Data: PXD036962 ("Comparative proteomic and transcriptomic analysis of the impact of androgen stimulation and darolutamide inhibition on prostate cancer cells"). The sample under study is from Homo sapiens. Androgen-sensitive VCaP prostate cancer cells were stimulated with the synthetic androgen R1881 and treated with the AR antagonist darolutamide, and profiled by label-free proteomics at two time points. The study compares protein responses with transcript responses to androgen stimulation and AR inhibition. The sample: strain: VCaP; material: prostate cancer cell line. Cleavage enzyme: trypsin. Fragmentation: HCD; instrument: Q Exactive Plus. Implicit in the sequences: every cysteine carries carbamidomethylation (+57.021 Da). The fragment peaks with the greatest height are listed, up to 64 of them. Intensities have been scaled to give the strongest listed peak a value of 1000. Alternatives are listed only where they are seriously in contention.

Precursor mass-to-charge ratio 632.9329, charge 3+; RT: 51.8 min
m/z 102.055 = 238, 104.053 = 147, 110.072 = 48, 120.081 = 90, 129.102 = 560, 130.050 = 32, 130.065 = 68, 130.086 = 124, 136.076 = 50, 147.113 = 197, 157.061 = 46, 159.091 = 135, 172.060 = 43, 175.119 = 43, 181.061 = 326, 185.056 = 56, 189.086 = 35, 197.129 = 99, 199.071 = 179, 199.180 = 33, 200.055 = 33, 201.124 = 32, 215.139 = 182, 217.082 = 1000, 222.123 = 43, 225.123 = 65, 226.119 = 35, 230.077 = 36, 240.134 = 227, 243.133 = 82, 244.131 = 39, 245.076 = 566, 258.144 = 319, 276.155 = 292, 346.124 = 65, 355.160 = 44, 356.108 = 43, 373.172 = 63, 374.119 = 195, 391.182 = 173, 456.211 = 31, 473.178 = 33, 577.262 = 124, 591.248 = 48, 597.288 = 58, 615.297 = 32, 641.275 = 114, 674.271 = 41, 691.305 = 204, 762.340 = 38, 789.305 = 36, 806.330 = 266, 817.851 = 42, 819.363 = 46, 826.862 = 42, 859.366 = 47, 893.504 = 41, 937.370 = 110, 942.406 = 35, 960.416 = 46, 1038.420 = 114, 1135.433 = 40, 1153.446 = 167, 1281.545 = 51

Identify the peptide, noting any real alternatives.
DEELEKDTMDNWDEK, probability 99%

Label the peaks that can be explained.
102.055 is imm E; 104.053 is imm M; 129.102 is y1-H2O; 130.086 is y1-NH3; 147.113 is y1; 159.091 is imm W; 215.139 is internal-EL-CO; 217.082 is a2; 225.123 is internal-EL-H2O; 230.077 is internal-DN; 243.133 is internal-EL; 244.131 is internal-KD; 245.076 is b2; 258.144 is y2-H2O; 276.155 is y2; 346.124 is a3; 356.108 is b3-H2O; 373.172 is y3-H2O; 374.119 is b3; 391.182 is y3; 577.262 is y4; 641.275 is y10 2+; 674.271 is y5-NH3; 691.305 is y5; 762.340 is y12 2+; 789.305 is y6-NH3; 806.330 is y6; 817.851 is y13-H2O 2+; 826.862 is y13 2+; 859.366 is b7; 937.370 is y7; 942.406 is b8-H2O; 960.416 is b8; 1038.420 is y8; 1135.433 is y9-H2O; 1153.446 is y9; 1281.545 is y10

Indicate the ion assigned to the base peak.
m/z 217.082 is labelled a2, which refers to the first 2 residues (DE), charge 1+, minus CO.

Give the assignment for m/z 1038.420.
m/z 1038.420 corresponds to y8, i.e. the last 8 residues (TMDNWDEK), charge 1+.

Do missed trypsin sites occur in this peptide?
The peptide has 1, after K6.